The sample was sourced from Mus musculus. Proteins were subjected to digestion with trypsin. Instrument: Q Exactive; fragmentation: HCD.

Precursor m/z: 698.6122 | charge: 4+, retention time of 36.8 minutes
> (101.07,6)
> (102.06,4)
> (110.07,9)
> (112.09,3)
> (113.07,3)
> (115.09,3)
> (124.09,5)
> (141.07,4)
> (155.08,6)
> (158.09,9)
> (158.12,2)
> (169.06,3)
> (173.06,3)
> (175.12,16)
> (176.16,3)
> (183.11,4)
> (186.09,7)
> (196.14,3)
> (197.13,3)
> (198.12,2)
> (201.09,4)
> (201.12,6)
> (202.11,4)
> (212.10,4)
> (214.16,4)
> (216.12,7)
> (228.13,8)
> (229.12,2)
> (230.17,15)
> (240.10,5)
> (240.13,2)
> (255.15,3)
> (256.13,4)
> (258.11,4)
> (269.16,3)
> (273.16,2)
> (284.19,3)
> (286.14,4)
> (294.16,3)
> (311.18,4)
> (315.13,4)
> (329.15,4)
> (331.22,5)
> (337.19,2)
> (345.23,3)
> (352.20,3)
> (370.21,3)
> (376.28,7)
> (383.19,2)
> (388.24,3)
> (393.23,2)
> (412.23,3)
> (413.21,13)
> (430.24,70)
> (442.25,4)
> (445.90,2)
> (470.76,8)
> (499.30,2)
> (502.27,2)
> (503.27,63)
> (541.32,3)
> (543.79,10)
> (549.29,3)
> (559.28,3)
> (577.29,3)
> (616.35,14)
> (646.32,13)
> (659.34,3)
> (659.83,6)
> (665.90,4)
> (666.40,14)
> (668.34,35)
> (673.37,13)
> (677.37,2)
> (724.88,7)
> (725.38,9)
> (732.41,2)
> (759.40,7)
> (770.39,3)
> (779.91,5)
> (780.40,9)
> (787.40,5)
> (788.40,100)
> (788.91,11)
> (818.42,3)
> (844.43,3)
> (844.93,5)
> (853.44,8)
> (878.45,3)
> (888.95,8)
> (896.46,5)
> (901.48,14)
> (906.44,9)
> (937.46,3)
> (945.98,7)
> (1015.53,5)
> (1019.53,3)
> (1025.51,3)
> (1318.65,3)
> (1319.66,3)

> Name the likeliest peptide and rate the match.
(+229.16)-TGDLGDINAEQLPGREHLSEPGTR - 0.99

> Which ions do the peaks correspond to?
175.12 = y1+, 430.24 = y4+, 559.28 = y5+, 646.32 = y6+, 759.40 = y7+, 896.46 = y8+, 1025.51 = y9+, 668.34 = y12++, 445.90 = y12+++, 724.88 = y13++, 788.91 = y14++, 853.44 = y15++, 888.95 = y16++, 945.98 = y17++, 331.22 = b1+, 388.24 = b2+, 503.27 = b3+, 616.35 = b4+, 673.37 = b5+, 788.40 = b6+, 901.48 = b7+, 1015.53 = b8+, 158.09 = y1-NH3+, 412.23 = y4-H2O+, 413.21 = y4-NH3+, 878.45 = y8-H2O+, 1318.65 = y12-NH3+, 659.34 = y12-H2O++, 659.83 = y12-NH3++, 779.91 = y14-H2O++, 780.40 = y14-NH3++, 844.43 = y15-H2O++, 844.93 = y15-NH3++, 937.46 = y17-NH3++, 770.39 = b6-H2O+, 155.08 = int PG, 173.06 = int GD, 183.11 = int LS-H2O, 186.09 = int NA, 201.09 = int AE, 201.12 = int LS, 228.13 = int IN, 229.12 = int DL, 240.10 = int EQ-H2O, 256.13 = int PGT, 258.11 = int EQ, 286.14 = int GDL, 311.18 = int PGR, 315.13 = int NAE, 329.15 = int AEQ, 577.29 = int PGREH, 101.07 = imm Q, 102.06 = imm E, 110.07 = imm H, 112.09 = imm R-NH3, 230.17 = cleaved tag, 725.38 = y13++ 13C, 1319.66 = y12-NH3+ 13C

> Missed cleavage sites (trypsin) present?
The count is 1, after R15.

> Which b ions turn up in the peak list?
b1, b2, b3, b4, b5, b6, b7 and b8.

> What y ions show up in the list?
y1, y4, y5, y6, y7, y8, y9, y12, y13, y14, y15, y16 and y17.